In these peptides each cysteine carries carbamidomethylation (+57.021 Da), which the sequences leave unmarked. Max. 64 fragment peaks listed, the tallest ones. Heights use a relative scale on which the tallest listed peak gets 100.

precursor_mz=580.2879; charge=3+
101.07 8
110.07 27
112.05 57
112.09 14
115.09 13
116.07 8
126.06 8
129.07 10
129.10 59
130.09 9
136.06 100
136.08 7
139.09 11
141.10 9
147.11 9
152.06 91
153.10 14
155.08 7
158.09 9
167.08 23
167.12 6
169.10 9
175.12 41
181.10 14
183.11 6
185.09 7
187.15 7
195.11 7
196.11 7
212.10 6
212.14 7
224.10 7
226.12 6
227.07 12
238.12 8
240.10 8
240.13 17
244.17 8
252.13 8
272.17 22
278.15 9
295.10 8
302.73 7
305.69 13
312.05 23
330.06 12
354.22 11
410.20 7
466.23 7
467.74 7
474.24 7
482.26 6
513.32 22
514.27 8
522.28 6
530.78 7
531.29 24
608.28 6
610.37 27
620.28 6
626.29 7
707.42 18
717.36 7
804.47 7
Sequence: [Gln->pyro-Glu]-QQEKEKT[Phospho]PPPPAAVR
Estimated confidence: confident, 99%
Also possible: none found
Monoisotopic mass: 1737.8451 Da; Precursor error: -1.9 ppm; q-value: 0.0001; Organism: Neurospora crassa
Peak annotations: immonium Q at 101.07, immonium R-NH3 at 112.09, y1-NH3+ at 158.09, y1+ at 175.12, a2+ at 212.10, b2+ at 240.10, y6++ at 305.69, y7++ at 354.22, b8-H3PO4++ at 467.74, y5+ at 513.32, b5-H2O+ at 608.28, y6+ at 610.37, b5+ at 626.29, y7+ at 707.42, y8+ at 804.47

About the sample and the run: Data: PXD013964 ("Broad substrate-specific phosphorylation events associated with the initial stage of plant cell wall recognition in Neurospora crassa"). The sample analysed here came from Neurospora crassa. Cleaved with trypsin. The data come from Q Exactive.